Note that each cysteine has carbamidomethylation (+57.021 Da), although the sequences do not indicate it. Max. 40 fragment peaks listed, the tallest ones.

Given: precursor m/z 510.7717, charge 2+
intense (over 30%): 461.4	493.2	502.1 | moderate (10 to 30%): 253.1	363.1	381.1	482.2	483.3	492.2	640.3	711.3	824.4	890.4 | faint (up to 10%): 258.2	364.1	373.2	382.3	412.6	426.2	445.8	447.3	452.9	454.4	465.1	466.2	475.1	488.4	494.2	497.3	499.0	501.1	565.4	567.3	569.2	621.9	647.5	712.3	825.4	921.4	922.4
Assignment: VPIAADGSYK
Assignment confidence: 0.99
Modified residues: none; Chemical formula: C46H73N11O15; Calculated monoisotopic mass: 1019.5288 Da; Precursor mass error: +0.1 ppm; Intensity explained: 54%; Bonds covered: 6 of 9; Organism: Chlamydomonas reinhardtii
Fragment matches:
| m/z | ion |
|---|---|
| 363.1 | b4-H2O |
| 364.1 | b4-H2O isotope |
| 381.1 | b4 |
| 382.3 | b4 isotope |
| 461.4 | y9++ |
| 502.1 | parent-H2O++ |
| 567.3 | b6 |
| 569.2 | y5 |
| 640.3 | y6 |
| 711.3 | y7 |
| 712.3 | y7 isotope |
| 824.4 | y8 |
| 825.4 | y8 isotope |
| 921.4 | y9 |
| 922.4 | y9 isotope |

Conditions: Material from Chlamydomonas reinhardtii was analysed. Experimental condition: run type: fraction series; material: whole cells; fraction: 50. Proteolysis: trypsin. The method of fragmentation was CID. MS2 resolution: low (0.5 m/z tolerance).